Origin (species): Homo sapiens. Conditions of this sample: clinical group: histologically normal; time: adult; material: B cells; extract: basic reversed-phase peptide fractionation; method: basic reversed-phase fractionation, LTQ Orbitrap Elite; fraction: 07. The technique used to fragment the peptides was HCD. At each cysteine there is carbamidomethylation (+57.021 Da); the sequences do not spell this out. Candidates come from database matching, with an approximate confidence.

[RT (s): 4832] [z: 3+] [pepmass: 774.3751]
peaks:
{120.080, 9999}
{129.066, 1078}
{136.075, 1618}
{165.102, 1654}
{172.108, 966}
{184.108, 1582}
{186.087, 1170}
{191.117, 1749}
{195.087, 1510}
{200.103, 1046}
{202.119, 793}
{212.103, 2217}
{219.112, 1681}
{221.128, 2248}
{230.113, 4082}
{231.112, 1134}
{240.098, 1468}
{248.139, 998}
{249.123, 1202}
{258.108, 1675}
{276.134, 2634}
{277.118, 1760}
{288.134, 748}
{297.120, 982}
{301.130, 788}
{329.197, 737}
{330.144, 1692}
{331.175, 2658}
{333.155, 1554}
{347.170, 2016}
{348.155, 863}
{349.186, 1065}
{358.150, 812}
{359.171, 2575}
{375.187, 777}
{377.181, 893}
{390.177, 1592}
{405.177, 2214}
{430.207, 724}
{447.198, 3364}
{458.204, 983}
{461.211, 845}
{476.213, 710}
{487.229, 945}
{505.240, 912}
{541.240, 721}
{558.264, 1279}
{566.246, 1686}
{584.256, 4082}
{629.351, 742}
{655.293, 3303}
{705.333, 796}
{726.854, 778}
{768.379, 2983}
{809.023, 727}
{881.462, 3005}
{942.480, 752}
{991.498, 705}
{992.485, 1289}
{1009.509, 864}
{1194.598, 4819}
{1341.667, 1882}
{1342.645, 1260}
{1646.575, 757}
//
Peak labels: 120.080 (Imm-F), 129.066 (b2), 136.075 (Imm-Y), 172.108 (int QA-CO), 186.087 (int GQ), 191.117 (int AF-CO), 195.087 (int HG), 200.103 (int QA), 202.119 (a3), 212.103 (b3-H2O), 219.112 (int AF), 221.128 (int TF-CO), 230.113 (b3), 231.112 (int TF-H2O), 240.098 (int EQ-H2O), 248.139 (int FQ-CO), 249.123 (int TF), 258.108 (int EQ), 276.134 (int FQ), 277.118 (int FE), 301.130 (int HY), 330.144 (int AFE-H2O), 333.155 (int QFG), 347.170 (int FQA), 348.155 (int AFE), 349.186 (a4), 358.150 (int GHY), 359.171 (b4-H2O), 377.181 (b4), 390.177 (y3), 405.177 (int FEQ), 447.198 (y4), 461.211 (int QFGQ), 476.213 (int QAFE), 487.229 (b5-H2O), 505.240 (b5), 558.264 (b6-H2O), 584.256 (y5), 655.293 (y6), 705.333 (b7-H2O), 726.854 (y13-NH3++), 768.379 (y7), 881.462 (y8), 992.485 (y9-NH3), 1194.598 (y11), 1341.667 (y12)
Best candidate: AGTFQAFEQFGQQLLAHGHYA - 99%
Modified residues: none
Monoisotopic mass: 2320.1025 Da
Precursor error: +0.4 ppm
Matched intensity: 82%
Bond coverage: 12 of 20
Source protein: Spectrin alpha chain, non-erythrocytic 1 (SPTAN1, Q13813)
Residues: 1392-1412
Species: Homo sapiens
Order not fixed by the main ion series: A1-G2, A6-Q9, G11-Q13, H19-A21